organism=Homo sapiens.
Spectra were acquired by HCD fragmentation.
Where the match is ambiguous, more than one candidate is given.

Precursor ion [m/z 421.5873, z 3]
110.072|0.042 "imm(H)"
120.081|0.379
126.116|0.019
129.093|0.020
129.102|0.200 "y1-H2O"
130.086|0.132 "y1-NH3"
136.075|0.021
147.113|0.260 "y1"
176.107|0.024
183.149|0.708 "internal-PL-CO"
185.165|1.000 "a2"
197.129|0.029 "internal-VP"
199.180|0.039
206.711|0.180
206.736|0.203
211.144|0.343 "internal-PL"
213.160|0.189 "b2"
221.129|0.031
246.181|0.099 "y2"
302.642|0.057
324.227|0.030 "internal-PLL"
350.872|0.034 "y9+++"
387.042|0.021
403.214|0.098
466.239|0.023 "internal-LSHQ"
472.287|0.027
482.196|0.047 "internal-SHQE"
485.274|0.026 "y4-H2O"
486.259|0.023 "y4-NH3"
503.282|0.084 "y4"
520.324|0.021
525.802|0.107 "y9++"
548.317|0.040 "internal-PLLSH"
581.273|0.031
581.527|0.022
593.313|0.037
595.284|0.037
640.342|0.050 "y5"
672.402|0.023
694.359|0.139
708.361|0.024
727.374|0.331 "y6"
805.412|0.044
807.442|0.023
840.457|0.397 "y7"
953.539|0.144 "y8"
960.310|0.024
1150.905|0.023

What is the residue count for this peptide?
It contains 11 residues.

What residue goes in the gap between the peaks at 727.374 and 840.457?
The difference is 113.083, which corresponds to leucine or isoleucine (L/I), residue mass 113.084.

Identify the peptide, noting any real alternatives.
- LVPLLSHQEVK [0.99]